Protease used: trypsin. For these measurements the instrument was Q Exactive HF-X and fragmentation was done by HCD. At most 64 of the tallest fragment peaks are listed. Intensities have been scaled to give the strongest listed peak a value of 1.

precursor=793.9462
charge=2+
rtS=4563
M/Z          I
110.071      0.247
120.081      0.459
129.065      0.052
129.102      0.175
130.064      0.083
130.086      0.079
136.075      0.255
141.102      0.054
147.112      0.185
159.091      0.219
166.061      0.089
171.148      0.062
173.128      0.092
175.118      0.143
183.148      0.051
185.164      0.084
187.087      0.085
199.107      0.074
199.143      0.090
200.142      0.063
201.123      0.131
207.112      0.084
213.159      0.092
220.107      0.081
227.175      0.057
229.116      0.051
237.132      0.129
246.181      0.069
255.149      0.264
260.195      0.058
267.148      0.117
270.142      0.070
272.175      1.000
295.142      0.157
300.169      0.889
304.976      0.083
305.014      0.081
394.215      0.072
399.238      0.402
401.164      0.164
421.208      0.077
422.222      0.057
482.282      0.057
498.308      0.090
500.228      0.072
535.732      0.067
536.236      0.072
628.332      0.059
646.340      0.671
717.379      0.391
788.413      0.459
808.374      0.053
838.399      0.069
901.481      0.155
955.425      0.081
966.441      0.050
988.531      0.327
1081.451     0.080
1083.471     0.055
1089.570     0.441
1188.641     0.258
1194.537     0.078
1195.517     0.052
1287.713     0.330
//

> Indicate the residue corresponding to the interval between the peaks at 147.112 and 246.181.
Measured gap 99.069 versus residue mass 99.068: a match to valine (V).

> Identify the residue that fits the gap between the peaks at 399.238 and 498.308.
Observed difference: 99.070. Matching residue: valine (V). Residue mass: 99.068.

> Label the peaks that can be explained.
129.102,y1-H2O
130.086,y1-NH3
147.112,y1
159.091,immonium W
171.148,int. VV-CO
173.128,int. VT-CO
185.164,int. IV-CO
199.107,int. PT
199.143,int. VV
201.123,int. VT
213.159,int. IV
246.181,y2
270.142,int. APT
272.175,a2
300.169,b2
399.238,b3
401.164,int. PTSD
498.308,b4
628.332,y6-H2O
646.340,y6
717.379,y7
788.413,y8
988.531,y10
1089.570,y11
1188.641,y12
1287.713,y13

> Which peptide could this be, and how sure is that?
WIVVTSIAAPTSDVK, firm

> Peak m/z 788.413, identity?
Ion y8 is the peak at m/z 788.413: the last 8 residues (AAPTSDVK), charge 1+.

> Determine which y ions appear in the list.
y1, y2, y6, y7, y8, y10, y11, y12 and y13.